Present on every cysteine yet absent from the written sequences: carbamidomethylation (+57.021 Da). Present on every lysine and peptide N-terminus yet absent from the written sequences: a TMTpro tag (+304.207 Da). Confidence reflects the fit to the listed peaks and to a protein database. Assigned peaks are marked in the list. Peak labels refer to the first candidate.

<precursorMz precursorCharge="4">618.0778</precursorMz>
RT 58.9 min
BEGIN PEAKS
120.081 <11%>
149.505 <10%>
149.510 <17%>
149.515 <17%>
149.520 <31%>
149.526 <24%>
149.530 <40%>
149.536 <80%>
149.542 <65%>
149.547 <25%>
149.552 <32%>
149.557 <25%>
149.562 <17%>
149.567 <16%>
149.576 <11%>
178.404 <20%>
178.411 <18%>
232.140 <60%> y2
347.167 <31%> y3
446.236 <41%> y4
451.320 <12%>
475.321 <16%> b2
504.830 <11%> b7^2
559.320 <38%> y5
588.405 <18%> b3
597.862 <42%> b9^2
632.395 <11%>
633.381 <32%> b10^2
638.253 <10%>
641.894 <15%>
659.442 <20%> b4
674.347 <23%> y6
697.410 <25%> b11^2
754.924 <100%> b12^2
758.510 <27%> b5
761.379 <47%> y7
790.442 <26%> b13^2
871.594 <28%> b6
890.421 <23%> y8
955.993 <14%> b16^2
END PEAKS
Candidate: LGIAVIHGEAQDAESDLVDGR
Confidence: 0.99
Modified residues: only the fixed ones
Molecular formula: C99[13C]7H174N28[15N]2O37
Theoretical neutral mass: 2468.2832 Da
Mass error: -0.4 ppm
From protein: Phosphoribosyl pyrophosphate synthase-associated protein 2 (PRPSAP2, O60256)
Protein positions: 205-225
Precursor neutral mass: 2468.282 Da
Stretches of unproven order: L1-G2, G8-E9, G20-R21

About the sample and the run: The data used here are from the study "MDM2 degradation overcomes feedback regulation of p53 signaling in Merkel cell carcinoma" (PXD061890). Taxon: Homo sapiens. Cleaved with trypsin. These are HCD spectra acquired on Orbitrap Fusion Lumos.